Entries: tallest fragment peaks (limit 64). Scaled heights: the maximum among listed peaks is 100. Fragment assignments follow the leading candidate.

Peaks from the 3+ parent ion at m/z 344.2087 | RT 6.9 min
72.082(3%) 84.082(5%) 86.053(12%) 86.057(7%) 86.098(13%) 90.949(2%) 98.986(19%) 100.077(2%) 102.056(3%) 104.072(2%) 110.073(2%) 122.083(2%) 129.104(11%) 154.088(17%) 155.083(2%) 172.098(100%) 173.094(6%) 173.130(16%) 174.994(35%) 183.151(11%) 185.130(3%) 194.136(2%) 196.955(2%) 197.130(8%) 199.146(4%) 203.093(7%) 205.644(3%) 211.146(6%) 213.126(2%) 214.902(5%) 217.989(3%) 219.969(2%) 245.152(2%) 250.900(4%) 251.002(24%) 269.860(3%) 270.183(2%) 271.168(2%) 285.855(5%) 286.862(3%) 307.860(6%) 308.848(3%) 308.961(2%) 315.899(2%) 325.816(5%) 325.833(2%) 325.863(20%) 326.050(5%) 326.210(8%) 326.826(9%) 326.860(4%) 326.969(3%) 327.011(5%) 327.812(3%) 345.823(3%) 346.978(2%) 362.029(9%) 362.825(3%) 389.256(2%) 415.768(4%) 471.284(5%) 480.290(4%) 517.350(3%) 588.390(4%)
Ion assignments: 389.256 = y3, 517.350 = y4, 588.390 = y5, 415.768 = y7^2, 480.290 = y8^2, 471.284 = y8-H2O^2, 173.094 = a2, 84.082 = Imm-K-NH3, 86.098 = Imm-L/I, 102.056 = Imm-E
ID: AENKAKTRL
How sure: probable
Next best: none close
PTMs: none
Chemical formula: C43H79N15O14
Theoretical neutral mass: 1029.5931 Da
Matched intensity: 10%
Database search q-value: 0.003
Protein match: Unconventional myosin-IXa (MYO9A, B2RTY4)
Taxon: Homo sapiens
Order not shown by the fragments: N3-K4, T7-L9

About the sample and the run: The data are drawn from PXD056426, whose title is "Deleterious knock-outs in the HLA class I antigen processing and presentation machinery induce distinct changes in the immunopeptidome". Sample from Homo sapiens. Sample conditions: strain: HAP1; material: cultured cells; extract: HLA class I immunopeptides (W6/32 immunoprecipitation). Protease digestion: not performed. Acquisition details: instrument Q Exactive HF, fragmentation HCD.